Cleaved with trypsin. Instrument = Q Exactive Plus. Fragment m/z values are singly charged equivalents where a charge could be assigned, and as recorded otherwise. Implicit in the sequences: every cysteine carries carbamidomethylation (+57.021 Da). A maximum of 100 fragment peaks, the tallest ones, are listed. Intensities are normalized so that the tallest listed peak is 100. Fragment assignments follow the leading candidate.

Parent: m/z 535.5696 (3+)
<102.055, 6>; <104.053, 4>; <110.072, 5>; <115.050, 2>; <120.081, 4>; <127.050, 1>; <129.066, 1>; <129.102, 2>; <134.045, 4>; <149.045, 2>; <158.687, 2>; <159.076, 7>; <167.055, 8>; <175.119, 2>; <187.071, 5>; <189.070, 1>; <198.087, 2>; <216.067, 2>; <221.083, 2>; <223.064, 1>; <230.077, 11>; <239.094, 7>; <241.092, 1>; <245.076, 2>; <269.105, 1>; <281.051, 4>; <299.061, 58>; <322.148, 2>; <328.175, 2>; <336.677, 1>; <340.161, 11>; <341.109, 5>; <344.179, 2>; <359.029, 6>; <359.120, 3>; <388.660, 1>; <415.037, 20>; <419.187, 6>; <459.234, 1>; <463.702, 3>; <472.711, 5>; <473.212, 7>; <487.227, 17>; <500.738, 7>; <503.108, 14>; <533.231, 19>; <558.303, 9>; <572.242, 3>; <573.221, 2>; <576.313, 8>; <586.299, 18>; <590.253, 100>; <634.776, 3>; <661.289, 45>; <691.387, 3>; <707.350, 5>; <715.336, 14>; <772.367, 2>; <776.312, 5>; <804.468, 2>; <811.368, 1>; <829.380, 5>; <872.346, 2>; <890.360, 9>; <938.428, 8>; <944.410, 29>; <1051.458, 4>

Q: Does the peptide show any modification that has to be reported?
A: Nope.

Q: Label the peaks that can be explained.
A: 134.045 = y(1) +D; 419.187 = y(3) +RE; 533.231 = y(4) +N; 590.253 = y(5) +G; 661.289 = y(6) +A; 776.312 = y(7) +D; 388.660 = y(7)++; 890.360 = y(9) +GG; 340.161 = b(3) +TTH; 487.227 = b(4) +F; 586.299 = b(5) +V; 715.336 = b(6) +E; 772.367 = b(7) +G; 829.380 = b(8) +G; 944.410 = b(9) +D; 472.711 = b(9)++; 245.076 = y(2)-H2O; 572.242 = y(5)-H2O; 573.221 = y(5)-NH3; 872.346 = y(9)-H2O; 322.148 = b(3)-H2O; 811.368 = b(8)-H2O; 463.702 = b(9)-H2O++; 459.234 = a(4); 558.303 = a(5); 115.050 = internal GG; 129.066 = internal AG; 159.076 = internal EG-CO; 187.071 = internal EG; 230.077 = internal GGD; 328.175 = internal GNR; 359.120 = internal EGGD; 102.055 = E immonium; 110.072 = H immonium; 120.081 = F immonium

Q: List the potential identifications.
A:
1. TTHFVEGGDAGNRED (prob. 0.99)

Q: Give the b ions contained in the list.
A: b3, b4, b5, b6, b7, b8 and b9.

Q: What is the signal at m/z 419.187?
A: m/z: 419.187 | Ion: y(3) | Description: the last 3 residues (RED), charge 1+